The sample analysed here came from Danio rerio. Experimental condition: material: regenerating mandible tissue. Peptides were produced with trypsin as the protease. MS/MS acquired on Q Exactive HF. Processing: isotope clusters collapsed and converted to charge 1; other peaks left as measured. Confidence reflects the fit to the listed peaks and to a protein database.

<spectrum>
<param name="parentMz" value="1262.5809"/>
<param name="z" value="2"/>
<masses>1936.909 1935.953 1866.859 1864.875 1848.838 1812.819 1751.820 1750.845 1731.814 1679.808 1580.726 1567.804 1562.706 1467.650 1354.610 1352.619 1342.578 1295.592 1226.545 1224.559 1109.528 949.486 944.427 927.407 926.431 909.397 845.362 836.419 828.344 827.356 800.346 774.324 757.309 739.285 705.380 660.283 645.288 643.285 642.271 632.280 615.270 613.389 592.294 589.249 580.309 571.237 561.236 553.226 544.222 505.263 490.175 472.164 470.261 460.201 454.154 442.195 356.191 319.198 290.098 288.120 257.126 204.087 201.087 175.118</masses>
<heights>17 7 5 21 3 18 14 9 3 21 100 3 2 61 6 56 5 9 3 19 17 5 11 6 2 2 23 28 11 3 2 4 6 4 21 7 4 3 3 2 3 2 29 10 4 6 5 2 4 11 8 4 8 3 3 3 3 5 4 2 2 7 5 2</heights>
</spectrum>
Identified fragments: 201.087 b2, 257.126 ANA internal, 288.120 b3, 290.098 SSD internal, 319.198 y3, 356.191 VANA internal, 472.164 b5-H2O, 490.175 b5, 505.263 y5, 571.237 b6-H2O, 589.249 b6, 592.294 y6, 642.271 b7-H2O, 660.283 b7, 705.380 y7, 757.309 b8-NH3, 774.324 b8, 827.356 b9-H2O, 828.344 b9-NH3, 836.419 y8, 845.362 b9, 926.431 b10-H2O, 927.407 b10-NH3, 944.427 b10, 949.486 y9, 1109.528 y10, 1224.559 y11, 1295.592 y12, 1352.619 y13, 1467.650 y14, 1562.706 y15-H2O, 1580.726 y15, 1679.808 y16, 1750.845 y17, 1864.875 y18
Best candidate: AESSDVANAVLDGADC[+57.0215]IMLSGETAK
Probability correct: 99%
Modified residues: carbamidomethylation on C16
Elemental formula: C102H170N28O42S2
Monoisotopic mass: 2523.1469 Da
Precursor error: +0.1 ppm
Precursor neutral mass: 2523.147 Da